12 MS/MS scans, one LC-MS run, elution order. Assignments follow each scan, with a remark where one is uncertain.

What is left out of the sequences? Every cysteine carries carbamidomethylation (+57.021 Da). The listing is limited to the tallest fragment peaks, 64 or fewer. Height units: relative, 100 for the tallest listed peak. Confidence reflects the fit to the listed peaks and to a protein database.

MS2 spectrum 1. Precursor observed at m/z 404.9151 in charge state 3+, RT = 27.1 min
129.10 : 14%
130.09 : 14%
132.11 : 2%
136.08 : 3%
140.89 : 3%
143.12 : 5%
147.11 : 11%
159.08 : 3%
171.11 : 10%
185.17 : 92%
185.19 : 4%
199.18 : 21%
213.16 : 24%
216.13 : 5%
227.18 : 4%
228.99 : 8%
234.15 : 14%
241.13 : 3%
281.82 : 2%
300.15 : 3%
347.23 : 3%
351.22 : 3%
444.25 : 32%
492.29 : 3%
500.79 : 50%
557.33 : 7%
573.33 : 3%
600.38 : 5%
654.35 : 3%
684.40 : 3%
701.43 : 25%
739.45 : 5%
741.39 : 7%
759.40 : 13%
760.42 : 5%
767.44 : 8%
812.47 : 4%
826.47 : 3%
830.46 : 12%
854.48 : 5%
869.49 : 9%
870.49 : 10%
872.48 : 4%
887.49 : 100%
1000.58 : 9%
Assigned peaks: y1-H2O at 129.10, y1-NH3 at 130.09, int IG-CO at 143.12, y1 at 147.11, int IG at 171.11, a2 at 185.17, int II-CO at 199.18, b2 at 213.16, y2-H2O at 216.13, int II at 227.18, y2 at 234.15, y3 at 347.23, y6²⁺ at 351.22, y8²⁺ at 444.25, y9²⁺ at 500.79, y10²⁺ at 557.33, y5 at 600.38, y6-NH3 at 684.40, y6 at 701.43, y7-H2O at 812.47, y7 at 830.46, y8-H2O at 869.49, y8-H2O isotope at 870.49, y8 at 887.49, y9 at 1000.58
Top hit: VIIGETRPLSK
Conf.: 0.99
Precursor neutral mass: 1211.723 Da

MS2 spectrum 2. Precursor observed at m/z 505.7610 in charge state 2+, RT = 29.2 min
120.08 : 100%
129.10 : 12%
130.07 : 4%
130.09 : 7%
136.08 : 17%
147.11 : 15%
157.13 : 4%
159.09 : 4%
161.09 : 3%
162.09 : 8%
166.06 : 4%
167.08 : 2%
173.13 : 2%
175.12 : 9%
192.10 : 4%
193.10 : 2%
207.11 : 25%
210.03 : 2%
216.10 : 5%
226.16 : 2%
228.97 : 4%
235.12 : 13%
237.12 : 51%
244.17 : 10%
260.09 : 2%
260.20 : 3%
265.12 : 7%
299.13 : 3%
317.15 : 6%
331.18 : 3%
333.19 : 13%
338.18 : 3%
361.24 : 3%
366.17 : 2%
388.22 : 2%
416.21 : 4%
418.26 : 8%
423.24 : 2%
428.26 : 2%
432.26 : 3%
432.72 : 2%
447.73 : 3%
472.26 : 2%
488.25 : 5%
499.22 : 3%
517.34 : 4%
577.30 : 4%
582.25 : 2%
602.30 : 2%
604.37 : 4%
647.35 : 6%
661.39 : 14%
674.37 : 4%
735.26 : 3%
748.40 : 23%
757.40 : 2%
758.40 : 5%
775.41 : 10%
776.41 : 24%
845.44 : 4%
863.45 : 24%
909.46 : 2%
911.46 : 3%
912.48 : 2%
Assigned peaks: immonium F at 120.08, y1-H2O at 129.10, y1-NH3 at 130.09, y1 at 147.11, a2 at 207.11, int SDG at 260.09, y2 at 260.20, y3 at 361.24, y4 at 418.26, y5 at 517.34, y6 at 604.37, y7 at 661.39, y8-H2O at 758.40, y8 at 776.41, y9-H2O at 845.44, y9 at 863.45
Top hit: FSDGSVGTIK
Conf.: 0.99
Precursor neutral mass: 1009.507 Da

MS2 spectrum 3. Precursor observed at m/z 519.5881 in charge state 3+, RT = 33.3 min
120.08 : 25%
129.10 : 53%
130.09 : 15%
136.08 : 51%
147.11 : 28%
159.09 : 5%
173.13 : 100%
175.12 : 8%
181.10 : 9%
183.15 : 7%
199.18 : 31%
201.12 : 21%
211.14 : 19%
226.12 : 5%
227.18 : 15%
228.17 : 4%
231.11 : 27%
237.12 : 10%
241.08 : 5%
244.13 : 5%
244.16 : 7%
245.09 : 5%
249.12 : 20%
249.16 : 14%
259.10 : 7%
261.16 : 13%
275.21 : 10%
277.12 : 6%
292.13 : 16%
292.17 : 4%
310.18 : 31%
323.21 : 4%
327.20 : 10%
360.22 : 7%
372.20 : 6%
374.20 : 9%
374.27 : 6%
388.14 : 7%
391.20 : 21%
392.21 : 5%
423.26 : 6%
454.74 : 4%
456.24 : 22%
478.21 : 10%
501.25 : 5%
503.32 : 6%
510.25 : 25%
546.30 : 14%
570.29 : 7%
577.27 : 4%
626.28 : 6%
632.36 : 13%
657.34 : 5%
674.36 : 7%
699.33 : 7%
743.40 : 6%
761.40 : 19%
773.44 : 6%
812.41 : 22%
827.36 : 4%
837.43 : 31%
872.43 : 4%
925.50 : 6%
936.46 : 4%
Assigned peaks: y1-H2O at 129.10, y1-NH3 at 130.09, immonium Y at 136.08, y1 at 147.11, a2 at 249.16, y2-NH3 at 277.12, y3-CH4SO at 327.20, y3 at 391.20, y8-CH4SO at 872.43
Top hit: IYTDKDTTLDPM(ox)K
Conf.: 0.60
Precursor neutral mass: 1555.742 Da
Another precursor seems to contribute: TVYQWVNK, 2+, precursor 519.27. Ions: b2 at 201.12, y2 at 261.16, y3 at 360.22, y4 at 546.30, y5 at 674.36, y6 at 837.43

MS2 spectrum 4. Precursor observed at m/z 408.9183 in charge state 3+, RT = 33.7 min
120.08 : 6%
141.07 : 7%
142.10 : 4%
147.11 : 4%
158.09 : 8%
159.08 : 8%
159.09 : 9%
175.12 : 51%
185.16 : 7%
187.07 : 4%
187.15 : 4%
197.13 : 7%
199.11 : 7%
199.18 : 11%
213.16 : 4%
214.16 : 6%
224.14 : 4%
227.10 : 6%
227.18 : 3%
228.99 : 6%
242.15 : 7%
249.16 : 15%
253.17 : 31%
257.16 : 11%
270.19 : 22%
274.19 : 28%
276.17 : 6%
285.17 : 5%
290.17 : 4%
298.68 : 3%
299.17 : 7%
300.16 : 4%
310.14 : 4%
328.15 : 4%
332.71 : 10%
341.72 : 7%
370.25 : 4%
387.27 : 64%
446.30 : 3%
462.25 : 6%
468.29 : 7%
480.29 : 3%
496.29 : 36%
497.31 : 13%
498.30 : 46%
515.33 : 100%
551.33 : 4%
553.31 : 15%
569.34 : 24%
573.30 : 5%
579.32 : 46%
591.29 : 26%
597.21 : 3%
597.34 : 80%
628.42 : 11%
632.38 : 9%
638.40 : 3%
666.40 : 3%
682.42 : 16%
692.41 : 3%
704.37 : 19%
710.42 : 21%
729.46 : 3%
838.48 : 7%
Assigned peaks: y1-NH3 at 158.09, y1 at 175.12, int LV-CO at 185.16, int PE-CO at 199.11, int LV at 213.16, int IQ-CO at 214.16, int PE at 227.10, int IQ at 242.15, b2-NH3 at 253.17, y2-NH3 at 257.16, b2 at 270.19, y2 at 274.19, b5-H2O²⁺ at 290.17, b5²⁺ at 299.17, int PET-H2O at 310.14, int PET at 328.15, y3-NH3 at 370.25, y3 at 387.27, a4 at 468.29, b4 at 496.29, y4-NH3 at 498.30, y4 at 515.33, a5 at 569.34, b5-H2O at 579.32, b5 at 597.34, y5 at 628.42, a6 at 682.42, b6-H2O at 692.41, b6 at 710.42, y6 at 729.46, b7 at 838.48
Top hit: LRPETIQLVR
Conf.: 0.99
Precursor neutral mass: 1223.733 Da

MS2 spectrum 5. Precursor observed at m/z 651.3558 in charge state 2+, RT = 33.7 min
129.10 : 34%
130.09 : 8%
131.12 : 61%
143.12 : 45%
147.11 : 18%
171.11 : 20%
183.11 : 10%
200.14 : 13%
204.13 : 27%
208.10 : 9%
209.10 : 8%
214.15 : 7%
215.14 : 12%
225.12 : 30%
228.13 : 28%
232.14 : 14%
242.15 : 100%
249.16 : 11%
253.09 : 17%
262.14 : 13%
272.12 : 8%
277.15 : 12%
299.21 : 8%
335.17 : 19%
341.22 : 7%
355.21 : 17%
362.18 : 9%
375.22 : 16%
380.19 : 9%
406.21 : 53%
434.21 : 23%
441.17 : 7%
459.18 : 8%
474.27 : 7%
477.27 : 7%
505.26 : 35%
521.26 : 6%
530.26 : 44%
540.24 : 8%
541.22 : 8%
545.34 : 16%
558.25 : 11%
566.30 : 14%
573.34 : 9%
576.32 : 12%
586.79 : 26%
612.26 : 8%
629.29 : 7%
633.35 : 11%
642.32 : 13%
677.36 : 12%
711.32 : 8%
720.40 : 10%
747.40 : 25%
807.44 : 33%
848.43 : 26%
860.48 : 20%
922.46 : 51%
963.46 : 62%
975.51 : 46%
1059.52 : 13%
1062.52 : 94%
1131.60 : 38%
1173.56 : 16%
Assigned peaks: y1-H2O at 129.10, y1-NH3 at 130.09, a2 at 143.12, y1 at 147.11, b2 at 171.11, a3 at 200.14, b3 at 228.13, int GVD at 272.12, y4 at 545.34, y10²⁺ at 566.30, y6 at 747.40, y7 at 860.48, y8 at 975.51, y10 at 1131.60
Top hit: AVGVDLSDERLK
Conf.: 0.99
Precursor neutral mass: 1300.697 Da
Another precursor seems to contribute: IQVDGNTAVAMGK, 2+, precursor 652.34. Ions: y2 at 204.13, b2 at 242.15, y3 at 335.17, b3 at 341.22, y4 at 406.21, y6 at 576.32, y7 at 677.36, y9 at 848.43, y10 at 963.46, y11 at 1062.52

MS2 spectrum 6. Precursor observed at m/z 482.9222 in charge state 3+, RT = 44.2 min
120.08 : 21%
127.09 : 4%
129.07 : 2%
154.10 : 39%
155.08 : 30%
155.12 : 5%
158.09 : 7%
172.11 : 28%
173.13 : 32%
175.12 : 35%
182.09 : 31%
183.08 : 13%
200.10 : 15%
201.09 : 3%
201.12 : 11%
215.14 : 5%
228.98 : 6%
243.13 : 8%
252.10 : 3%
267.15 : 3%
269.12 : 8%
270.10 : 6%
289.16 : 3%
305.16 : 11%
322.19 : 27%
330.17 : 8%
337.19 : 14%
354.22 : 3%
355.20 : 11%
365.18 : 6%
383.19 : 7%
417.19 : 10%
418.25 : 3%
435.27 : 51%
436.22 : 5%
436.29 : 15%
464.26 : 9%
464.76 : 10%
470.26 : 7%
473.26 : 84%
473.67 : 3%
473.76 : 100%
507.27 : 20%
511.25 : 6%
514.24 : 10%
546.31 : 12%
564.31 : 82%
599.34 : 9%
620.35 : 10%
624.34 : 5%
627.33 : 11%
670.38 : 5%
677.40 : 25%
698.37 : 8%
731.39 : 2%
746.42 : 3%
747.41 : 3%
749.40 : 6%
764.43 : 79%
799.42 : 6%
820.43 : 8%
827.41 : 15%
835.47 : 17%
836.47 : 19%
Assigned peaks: immonium F at 120.08, y1-NH3 at 158.09, y1 at 175.12, y2 at 289.16, b5-H2O²⁺ at 305.16, b3 at 417.19, y4 at 507.27, b4 at 514.24, a5 at 599.34, y5 at 620.35, b5 at 627.33, b6 at 698.37, y6-H2O at 731.39, y6 at 749.40, a7 at 799.42, y7 at 820.43, b7 at 827.41
Top hit: RMEPIAEIAFNR
Conf.: 0.99
Precursor neutral mass: 1445.745 Da
Another precursor seems to contribute: QASLELFR, 2+, precursor 482.27. Ions: b2 at 200.10, y2 at 322.19, y3 at 435.27, y4 at 564.31, y5 at 677.40, y6 at 764.43, y7 at 835.47

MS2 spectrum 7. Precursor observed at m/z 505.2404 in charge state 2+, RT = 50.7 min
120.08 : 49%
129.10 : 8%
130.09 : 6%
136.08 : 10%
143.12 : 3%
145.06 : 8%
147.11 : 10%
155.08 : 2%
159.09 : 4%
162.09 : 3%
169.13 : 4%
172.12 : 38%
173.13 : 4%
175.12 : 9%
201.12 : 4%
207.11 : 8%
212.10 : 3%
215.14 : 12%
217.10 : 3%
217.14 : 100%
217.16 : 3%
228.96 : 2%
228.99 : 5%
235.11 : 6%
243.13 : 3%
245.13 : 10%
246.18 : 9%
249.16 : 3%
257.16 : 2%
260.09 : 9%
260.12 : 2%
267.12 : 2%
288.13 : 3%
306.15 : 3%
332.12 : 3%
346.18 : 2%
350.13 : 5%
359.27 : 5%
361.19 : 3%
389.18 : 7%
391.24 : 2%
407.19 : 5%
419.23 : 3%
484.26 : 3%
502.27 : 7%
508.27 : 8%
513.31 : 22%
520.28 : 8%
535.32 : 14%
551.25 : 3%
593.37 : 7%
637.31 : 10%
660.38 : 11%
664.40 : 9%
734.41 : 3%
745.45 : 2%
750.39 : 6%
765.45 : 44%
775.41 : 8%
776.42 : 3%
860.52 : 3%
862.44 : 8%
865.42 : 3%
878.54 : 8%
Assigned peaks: immonium F at 120.08, b2 at 145.06, immonium W at 159.09, y1 at 175.12, b3 at 260.09, y3 at 508.27, y4 at 637.31, y5 at 750.39, y6 at 865.42
Top hit: SGDLEFWR
Conf.: 0.99
Precursor neutral mass: 1008.466 Da
Another precursor seems to contribute: MITASFLVK, 2+, precursor 505.29. Ions: y1 at 147.11, b2 at 245.13, y2 at 246.18, b3 at 346.18, y3 at 359.27, y5 at 593.37, y6 at 664.40, y7 at 765.45, y8 at 878.54

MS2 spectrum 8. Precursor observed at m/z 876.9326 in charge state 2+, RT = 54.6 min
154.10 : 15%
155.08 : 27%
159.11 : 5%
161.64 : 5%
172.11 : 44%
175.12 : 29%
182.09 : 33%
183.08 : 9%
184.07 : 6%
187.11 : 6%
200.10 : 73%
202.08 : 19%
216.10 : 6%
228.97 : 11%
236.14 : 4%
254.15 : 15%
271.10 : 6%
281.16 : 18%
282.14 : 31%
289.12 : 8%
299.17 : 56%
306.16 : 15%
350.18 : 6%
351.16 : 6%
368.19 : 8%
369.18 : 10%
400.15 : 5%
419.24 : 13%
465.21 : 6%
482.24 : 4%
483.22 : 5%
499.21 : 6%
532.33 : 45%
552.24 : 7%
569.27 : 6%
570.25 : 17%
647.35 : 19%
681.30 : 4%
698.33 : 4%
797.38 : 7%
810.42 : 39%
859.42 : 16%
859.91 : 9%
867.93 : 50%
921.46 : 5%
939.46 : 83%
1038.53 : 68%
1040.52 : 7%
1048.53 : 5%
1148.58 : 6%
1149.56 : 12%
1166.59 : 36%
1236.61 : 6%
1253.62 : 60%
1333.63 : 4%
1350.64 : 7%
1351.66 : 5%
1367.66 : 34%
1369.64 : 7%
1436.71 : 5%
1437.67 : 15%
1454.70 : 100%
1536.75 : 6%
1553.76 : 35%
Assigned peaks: int VS-CO at 159.11, a2 at 172.11, y1 at 175.12, b2-H2O at 182.09, b2-NH3 at 183.08, int SN-H2O at 184.07, int VS at 187.11, b2 at 200.10, int SN at 202.08, int SQ at 216.10, b3-H2O at 281.16, b3-NH3 at 282.14, b3 at 299.17, y2 at 306.16, b4-H2O at 368.19, b4-NH3 at 369.18, y3 at 419.24, b5-H2O at 482.24, b5-NH3 at 483.22, y4 at 532.33, b6-H2O at 569.27, b6-NH3 at 570.25, y5 at 647.35, b8-NH3 at 797.38, y6 at 810.42, precursor-H2O²⁺ at 867.93, y7-H2O at 921.46, y7 at 939.46, y8 at 1038.53, y9-H2O at 1148.58, y9-NH3 at 1149.56, y9 at 1166.59, y10 at 1253.62, y11-NH3 at 1350.64, y11 at 1367.66, y12-NH3 at 1437.67, y12 at 1454.70, y13-NH3 at 1536.75, y13 at 1553.76
Top hit: QAVSNSQVEYDLLMR
Conf.: 0.99
Precursor neutral mass: 1751.851 Da

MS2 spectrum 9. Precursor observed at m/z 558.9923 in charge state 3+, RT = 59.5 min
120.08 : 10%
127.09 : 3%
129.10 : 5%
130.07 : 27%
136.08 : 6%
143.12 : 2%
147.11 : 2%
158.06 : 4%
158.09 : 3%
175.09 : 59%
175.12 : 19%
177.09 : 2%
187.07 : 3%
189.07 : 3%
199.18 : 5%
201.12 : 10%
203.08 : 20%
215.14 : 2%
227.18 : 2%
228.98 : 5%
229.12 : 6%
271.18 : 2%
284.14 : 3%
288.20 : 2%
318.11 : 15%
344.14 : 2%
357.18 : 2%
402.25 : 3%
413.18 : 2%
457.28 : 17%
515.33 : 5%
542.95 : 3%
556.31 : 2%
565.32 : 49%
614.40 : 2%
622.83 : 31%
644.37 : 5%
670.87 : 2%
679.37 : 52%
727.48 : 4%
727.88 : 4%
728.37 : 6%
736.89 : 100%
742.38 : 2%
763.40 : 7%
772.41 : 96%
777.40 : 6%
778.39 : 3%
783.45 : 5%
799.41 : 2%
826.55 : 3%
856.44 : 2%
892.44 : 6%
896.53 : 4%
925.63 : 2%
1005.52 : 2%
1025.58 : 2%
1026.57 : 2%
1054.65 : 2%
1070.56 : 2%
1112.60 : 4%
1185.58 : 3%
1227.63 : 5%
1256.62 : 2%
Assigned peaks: immonium Y at 136.08, y1-NH3 at 158.09, y1 at 175.12, b2 at 189.07, y2-NH3 at 271.18, b3-H2O at 284.14, y2 at 288.20, y5 at 614.40, y6 at 727.48, y7 at 826.55, y8 at 925.63, y9 at 1054.65
Top hit: MGIYGVEVVITKPLR
Conf.: 0.90
Precursor neutral mass: 1673.955 Da

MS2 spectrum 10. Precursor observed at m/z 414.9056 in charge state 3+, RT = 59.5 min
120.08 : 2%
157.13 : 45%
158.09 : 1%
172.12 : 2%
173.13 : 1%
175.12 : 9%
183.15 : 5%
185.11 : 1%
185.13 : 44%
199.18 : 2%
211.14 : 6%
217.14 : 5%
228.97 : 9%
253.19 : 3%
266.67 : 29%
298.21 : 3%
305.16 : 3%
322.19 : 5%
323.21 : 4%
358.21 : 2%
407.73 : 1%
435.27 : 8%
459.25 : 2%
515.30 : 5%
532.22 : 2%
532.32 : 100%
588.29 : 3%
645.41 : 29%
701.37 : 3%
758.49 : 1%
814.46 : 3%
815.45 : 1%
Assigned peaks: immonium F at 120.08, y1-NH3 at 158.09, y1 at 175.12, a2 at 217.14, y2-NH3 at 305.16, y2 at 322.19, y6²⁺ at 407.73, y3 at 459.25, y4 at 588.29, y5 at 701.37, y6 at 814.46
Top hit: MIAILLEHFR
Conf.: 0.90
Precursor neutral mass: 1241.695 Da
Another precursor seems to contribute: ALLPLFR, 2+, precursor 415.27. Ions: b2 at 185.13, b3 at 298.21, y3 at 435.27, y4 at 532.32, y5 at 645.41, y6 at 758.49

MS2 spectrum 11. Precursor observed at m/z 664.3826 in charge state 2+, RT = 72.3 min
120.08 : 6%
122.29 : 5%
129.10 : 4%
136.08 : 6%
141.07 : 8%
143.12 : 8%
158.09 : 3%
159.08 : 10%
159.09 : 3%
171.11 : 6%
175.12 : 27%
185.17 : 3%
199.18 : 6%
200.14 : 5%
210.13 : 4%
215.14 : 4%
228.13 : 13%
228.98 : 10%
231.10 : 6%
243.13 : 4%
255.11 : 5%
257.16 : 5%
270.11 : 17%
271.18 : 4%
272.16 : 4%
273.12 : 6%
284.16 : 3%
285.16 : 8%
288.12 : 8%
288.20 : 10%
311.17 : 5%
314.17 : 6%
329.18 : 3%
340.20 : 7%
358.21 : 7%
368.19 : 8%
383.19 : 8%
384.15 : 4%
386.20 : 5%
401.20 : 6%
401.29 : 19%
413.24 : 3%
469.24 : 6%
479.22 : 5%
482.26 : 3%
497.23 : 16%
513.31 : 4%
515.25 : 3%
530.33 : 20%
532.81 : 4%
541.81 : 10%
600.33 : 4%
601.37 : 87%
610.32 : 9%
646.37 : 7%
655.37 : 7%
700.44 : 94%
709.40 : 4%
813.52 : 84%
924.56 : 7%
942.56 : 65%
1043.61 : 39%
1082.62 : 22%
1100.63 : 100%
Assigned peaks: int GT-H2O at 141.07, int GI-CO at 143.12, y1-NH3 at 158.09, int GT at 159.08, int GI at 171.11, y1 at 175.12, a3 at 200.14, b3-H2O at 210.13, int EL-CO at 215.14, b3 at 228.13, int TE at 231.10, int EL at 243.13, a4 at 257.16, int GTE-H2O at 270.11, y2-NH3 at 271.18, int IGT at 272.16, b4 at 285.16, int GTE at 288.12, y2 at 288.20, int AEL at 314.17, int GIGT at 329.18, a5 at 358.21, b5-H2O at 368.19, b5 at 386.20, int IGTE at 401.20, y3 at 401.29, int ELVA at 413.24, b6-H2O at 497.23, y4-NH3 at 513.31, b6 at 515.25, y4 at 530.33, y10-H2O²⁺ at 541.81, y5 at 601.37, b7-H2O at 610.32, precursor-H2O²⁺ at 655.37, y6 at 700.44, b8-H2O at 709.40, y7 at 813.52, y8-H2O at 924.56, y8 at 942.56, y9 at 1043.61, y10-H2O at 1082.62, y10 at 1100.63
Top hit: GGIGTELVAELIR
Conf.: 0.99
Precursor neutral mass: 1326.751 Da

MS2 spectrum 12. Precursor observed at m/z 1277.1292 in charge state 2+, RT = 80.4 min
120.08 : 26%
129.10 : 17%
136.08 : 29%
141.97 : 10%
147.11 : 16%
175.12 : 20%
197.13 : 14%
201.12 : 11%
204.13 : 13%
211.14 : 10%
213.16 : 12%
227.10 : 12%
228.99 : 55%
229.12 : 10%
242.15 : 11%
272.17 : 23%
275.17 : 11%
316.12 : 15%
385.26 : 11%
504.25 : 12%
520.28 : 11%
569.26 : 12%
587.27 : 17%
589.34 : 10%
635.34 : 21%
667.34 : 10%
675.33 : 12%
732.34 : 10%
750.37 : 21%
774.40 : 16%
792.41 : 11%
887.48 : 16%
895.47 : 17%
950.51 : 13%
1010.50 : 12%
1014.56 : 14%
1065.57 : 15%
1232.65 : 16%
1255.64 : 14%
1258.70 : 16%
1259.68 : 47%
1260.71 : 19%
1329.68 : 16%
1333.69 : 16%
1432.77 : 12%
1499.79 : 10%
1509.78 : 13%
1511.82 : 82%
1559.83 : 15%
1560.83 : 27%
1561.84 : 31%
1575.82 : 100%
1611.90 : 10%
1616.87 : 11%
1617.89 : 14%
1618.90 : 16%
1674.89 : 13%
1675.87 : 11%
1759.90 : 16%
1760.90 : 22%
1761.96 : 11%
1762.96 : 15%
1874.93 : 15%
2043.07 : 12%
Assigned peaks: immonium Y at 136.08, y1 at 175.12, y2 at 272.17, int DEA at 316.12, y3 at 385.26, b6-H2O at 569.26, b6 at 587.27, y11-NH3²⁺ at 667.34, y7 at 895.47, y8 at 1010.50, y11-NH3 at 1333.69, y13-CH4SO at 1511.82, y13 at 1575.82, y14 at 1674.89
Top hit: SALDEAYEVPQQVIDM(ox)IYSLPR
Conf.: 0.90
Precursor neutral mass: 2552.244 Da

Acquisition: Sample conditions: organism: Metallosphaera javensis; material: whole cells; treatment: none (host monoculture). The proteins were cleaved with trypsin. Measured on Orbitrap Exploris 480 (HCD).